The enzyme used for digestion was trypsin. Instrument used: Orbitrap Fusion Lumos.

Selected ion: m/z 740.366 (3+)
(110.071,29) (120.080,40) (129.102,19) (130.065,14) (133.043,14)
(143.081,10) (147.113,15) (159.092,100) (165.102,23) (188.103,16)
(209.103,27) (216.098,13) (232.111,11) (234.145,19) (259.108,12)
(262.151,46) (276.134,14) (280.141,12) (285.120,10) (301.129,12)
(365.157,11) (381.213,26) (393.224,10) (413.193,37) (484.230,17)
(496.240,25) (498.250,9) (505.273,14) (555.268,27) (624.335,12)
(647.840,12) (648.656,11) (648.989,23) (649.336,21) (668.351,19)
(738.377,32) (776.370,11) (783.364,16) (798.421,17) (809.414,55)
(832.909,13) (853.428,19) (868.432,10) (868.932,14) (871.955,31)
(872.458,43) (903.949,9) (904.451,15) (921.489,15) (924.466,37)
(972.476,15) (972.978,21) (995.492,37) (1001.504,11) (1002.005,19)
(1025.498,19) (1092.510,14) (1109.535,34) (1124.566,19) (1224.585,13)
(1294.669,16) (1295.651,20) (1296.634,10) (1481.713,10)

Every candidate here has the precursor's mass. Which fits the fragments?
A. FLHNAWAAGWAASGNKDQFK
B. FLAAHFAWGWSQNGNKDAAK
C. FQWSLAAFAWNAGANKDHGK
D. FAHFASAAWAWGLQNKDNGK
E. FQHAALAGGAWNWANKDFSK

Answer: E, FQHAALAGGAWNWANKDFSK. The number of matched b and y ions is 2 for A, 2 for B, 3 for C, 1 for D and 24 for E.

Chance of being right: 99%
Fragment annotation:
147.113 y1
234.145 y2
381.213 y3
496.240 y4
624.335 y5
738.377 y6
809.414 y7
995.492 y8
498.250 y8++
1109.535 y9
776.370 y14++
832.909 y15++
868.432 y16++
903.949 y17++
972.476 y18++
648.656 y18+++
276.134 b2
413.193 b3
484.230 b4
555.268 b5
668.351 b6
853.428 b9
924.466 b10
1224.585 b12
1481.713 b14
129.102 y1-H2O
1092.510 y9-NH3
259.108 b2-NH3
143.081 int. AA
209.103 int. HA
280.141 int. HAA
301.129 int. WN
393.224 int. HAAL
110.071 H immonium
120.080 F immonium
159.092 W immonium
648.989 y18+++ isotope
868.932 y16++ isotope
904.451 y17++ isotope
972.978 y18++ isotope
Further peaks fit a co-eluting peptide: NTC(cam)VFSTLGIVNKYDKDSR, charge 3, m/z 739.70; its peaks: b2 216.098, y2 262.151, y4 505.273, y6 783.364, y8 1025.498, y9 1124.566, y11 1294.669